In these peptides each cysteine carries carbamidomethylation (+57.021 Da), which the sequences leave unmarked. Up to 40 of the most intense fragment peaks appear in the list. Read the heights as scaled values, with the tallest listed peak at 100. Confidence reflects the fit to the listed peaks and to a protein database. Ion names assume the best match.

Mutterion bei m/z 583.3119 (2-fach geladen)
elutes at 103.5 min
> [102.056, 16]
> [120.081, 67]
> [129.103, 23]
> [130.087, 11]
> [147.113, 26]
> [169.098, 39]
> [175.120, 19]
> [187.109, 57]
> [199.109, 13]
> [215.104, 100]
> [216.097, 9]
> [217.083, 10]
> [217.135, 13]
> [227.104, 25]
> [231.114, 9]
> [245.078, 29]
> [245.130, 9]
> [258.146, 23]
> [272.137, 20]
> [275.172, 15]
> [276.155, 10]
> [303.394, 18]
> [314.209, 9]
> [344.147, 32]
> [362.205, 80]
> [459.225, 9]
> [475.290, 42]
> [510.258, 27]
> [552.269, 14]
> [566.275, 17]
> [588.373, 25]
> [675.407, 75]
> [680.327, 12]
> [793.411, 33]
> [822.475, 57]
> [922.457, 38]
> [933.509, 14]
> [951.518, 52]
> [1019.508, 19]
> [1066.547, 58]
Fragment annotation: E immonium (102.056), F immonium (120.081), y1-H2O (129.103), y1-NH3 (130.087), y1 (147.113), a2 (187.109), b2 (215.104), internal SQ (216.097), internal DE-CO (217.083), internal DE (245.078), y2-NH3 (258.146), y2 (275.172), internal SLL (314.209), b3 (344.147), y3 (362.205), y4 (475.290), y5 (588.373), y6 (675.407), y7 (822.475), y8-H2O (933.509), y8 (951.518), b9 (1019.508), y9 (1066.547)
Top candidate: VDEFSLLSQK 99%
Mods: none | Molecular formula: C52H84N12O18 | Calculated monoisotopic mass: 1164.6027 Da | Mass error: +5.7 ppm | Share of listed intensity explained: 72% | Bonds covered: 9 of 9 | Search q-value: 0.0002 | Protein match: HL08109p (Acaa, Q9VL70) | Neutral mass: 1164.609 Da | Order not fixed by the main ion series: none
Further peaks fit a co-eluting peptide: FPEIQFEEK, 2+, precursor 583.79. Ions: b2 (245.130), y2 (276.155), y4 (552.269), y5 (680.327), y6 (793.411), y7 (922.457)

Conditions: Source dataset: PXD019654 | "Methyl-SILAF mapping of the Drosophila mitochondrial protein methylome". The sample material stems from Drosophila melanogaster. The digestion used trypsin. Fragmentation: HCD.